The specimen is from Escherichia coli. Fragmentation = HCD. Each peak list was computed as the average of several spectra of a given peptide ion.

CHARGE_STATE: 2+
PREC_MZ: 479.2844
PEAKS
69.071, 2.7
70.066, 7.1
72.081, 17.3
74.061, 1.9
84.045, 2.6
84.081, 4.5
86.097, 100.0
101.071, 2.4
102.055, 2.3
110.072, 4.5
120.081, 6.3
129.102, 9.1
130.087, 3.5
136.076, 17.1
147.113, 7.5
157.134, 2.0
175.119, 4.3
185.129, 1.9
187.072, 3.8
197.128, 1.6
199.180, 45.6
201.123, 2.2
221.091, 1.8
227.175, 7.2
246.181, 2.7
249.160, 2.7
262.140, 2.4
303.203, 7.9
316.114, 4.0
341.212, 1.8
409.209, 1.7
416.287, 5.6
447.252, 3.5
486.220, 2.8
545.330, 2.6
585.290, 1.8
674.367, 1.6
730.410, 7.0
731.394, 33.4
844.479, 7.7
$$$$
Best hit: IIGEQ(deam)LGVK (prob. 99%)
Modified residues: deamidation on Q5 | Formula: C43H76N10O14 | Matched intensity: 77% | Protein match: Acyl carrier protein (acpP, P0A6A8) | Species: Escherichia coli | Order not fixed by the main ion series: none
Peak annotations: {"147.113": "y1", "246.181": "y2", "303.203": "y3", "416.287": "y4", "545.330": "y5", "674.367": "y6", "731.394": "y7", "844.479": "y8", "227.175": "b2", "129.102": "y1-H2O", "130.087": "y1-NH3", "199.180": "a2", "187.072": "int GE", "316.114": "int GEQ(deam)", "72.081": "V immonium", "84.045": "E-H2O immonium", "84.081": "K-NH3 immonium", "86.097": "L/I immonium", "102.055": "E immonium"}